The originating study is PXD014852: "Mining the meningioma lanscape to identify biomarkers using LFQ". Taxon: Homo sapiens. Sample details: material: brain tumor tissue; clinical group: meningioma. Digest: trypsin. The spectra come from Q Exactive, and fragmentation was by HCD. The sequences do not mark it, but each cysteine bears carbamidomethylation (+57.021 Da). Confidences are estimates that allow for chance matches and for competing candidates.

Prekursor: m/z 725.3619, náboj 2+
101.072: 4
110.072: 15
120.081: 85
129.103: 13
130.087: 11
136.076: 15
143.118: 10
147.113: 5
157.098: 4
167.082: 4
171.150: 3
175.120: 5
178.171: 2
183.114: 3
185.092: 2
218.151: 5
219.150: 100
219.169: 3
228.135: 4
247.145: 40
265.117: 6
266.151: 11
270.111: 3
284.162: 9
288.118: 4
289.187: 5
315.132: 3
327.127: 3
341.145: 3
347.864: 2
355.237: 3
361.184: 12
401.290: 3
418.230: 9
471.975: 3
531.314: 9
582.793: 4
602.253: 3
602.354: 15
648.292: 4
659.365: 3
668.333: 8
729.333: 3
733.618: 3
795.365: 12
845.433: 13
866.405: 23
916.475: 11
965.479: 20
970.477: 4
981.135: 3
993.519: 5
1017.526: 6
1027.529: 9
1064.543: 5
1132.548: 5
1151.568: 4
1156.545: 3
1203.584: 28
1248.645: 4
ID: FVADTANEALEAAK, 99%
Modified residues: none
Theoretical neutral mass: 1448.7147 Da
Error: -3.8 ppm
Matched intensity: 60%
Cleavages seen: 11 of 13
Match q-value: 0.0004
From protein: Succinate--CoA ligase [GDP-forming] subunit beta, mitochondrial (SUCLG2, Q96I99)
Taxon: Homo sapiens
Observed mass: 1448.709 Da
Specificity: one end was not made by the enzyme
Matched peaks: 219.15 is a2, 120.08 is immonium F, 247.15 is b2, 1203.58 is y12, 602.35 is y6, 129.10 is y1-18, 845.43 is y8, 130.09 is y1-17, 916.48 is y9, 418.23 is y4, 531.31 is y5, 1017.53 is y10, 289.19 is y3, 1132.55 is y11, 218.15 is y2, 147.11 is y1, 288.12 is int ADT, 315.13 is int ANE, 270.11 is int ADT-18